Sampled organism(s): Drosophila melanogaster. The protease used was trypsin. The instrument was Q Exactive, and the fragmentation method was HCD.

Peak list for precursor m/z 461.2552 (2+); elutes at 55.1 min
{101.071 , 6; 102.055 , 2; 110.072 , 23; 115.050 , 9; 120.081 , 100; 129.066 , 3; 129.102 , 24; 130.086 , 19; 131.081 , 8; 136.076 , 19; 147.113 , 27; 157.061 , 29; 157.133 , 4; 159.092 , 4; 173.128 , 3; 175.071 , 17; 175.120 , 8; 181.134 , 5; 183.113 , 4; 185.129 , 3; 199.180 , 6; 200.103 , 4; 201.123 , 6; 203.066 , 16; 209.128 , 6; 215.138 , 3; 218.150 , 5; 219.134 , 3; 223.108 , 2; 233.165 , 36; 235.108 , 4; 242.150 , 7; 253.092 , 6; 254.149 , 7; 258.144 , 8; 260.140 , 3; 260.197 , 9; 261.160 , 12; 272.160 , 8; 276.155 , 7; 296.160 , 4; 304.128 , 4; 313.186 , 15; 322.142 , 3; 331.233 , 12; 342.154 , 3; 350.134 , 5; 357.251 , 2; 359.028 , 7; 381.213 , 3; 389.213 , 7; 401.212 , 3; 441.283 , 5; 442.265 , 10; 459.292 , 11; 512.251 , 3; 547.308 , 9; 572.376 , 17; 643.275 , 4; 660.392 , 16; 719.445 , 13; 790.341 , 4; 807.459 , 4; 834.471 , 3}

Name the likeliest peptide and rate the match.
SDFLQALK (near certain, 99%)

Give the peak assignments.
Imm-Q (101.07) | Imm-F (120.08) | y1-H2O+ (129.10) | y1-NH3+ (130.09) | y1+ (147.11) | int. AL-CO (157.13) | a2+ (175.07) | int. AL (185.13) | int. QA (200.10) | b2+ (203.07) | int. FL-CO (233.17) | int. LQ (242.15) | y2+ (260.20) | int. FL (261.16) | int. LQA (313.19) | a3+ (322.14) | y3+ (331.23) | b3+ (350.13) | y4-H2O+ (441.28) | y4-NH3+ (442.27) | y4+ (459.29) | y5+ (572.38) | y6+ (719.45) | y7+ (834.47)

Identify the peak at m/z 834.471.
The peak at m/z 834.471 belongs to y7+, i.e. the last 7 residues (DFLQALK), charge 1+.

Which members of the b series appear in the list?
b2 and b3.

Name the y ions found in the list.
y1, y2, y3, y4, y5, y6 and y7.